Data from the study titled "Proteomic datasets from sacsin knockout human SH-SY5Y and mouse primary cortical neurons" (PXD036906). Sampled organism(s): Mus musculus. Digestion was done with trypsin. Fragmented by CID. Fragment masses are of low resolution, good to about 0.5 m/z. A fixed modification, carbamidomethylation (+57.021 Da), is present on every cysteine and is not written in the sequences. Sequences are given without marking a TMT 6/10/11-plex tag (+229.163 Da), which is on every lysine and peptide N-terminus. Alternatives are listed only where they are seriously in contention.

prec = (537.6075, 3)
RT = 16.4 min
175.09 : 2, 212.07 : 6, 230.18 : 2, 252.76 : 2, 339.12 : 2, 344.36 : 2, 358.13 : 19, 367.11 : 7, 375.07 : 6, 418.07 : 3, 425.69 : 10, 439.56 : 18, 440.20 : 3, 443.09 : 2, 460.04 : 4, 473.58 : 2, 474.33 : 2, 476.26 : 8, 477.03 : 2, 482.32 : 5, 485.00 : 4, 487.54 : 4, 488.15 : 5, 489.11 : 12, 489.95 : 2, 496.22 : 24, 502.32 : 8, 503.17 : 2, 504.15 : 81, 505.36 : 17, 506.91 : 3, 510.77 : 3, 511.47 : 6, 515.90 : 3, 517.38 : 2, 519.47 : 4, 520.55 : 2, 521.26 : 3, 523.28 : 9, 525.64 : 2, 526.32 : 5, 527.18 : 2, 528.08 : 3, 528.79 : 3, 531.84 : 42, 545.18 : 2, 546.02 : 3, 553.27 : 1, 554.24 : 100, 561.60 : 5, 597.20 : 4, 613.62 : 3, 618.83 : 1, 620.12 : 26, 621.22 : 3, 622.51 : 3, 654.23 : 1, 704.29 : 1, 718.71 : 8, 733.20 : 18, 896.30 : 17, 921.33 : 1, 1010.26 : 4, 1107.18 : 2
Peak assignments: y3+ 418.07 | y4+ 489.11 | y5+ 620.12 | y6+ 733.20 | y7+ 896.30 | y8+ 1010.26 | y9++ 554.24 | b2+ 504.15 | b6++ 496.22 | b7++ 561.60 | b8++ 597.20 | b10++ 718.71 | a2+ 476.26 | b4++ or y6-H2O++ 358.13 | b5++ or y7-H2O++ 439.56 | prec-H2O+++ 531.84 | y4+ iso1 489.95 | y5+ iso1 621.22
Best match: HHPNYLMANER
Confidence in the match: 0.99
Mods: only the fixed ones; Molecular formula: C67[13C]4H108N21[15N]O19S; Theoretical neutral mass: 1609.7986 Da; Matched intensity: 70%; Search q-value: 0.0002; Residues whose order the peaks leave open: H1-H2, N9-E10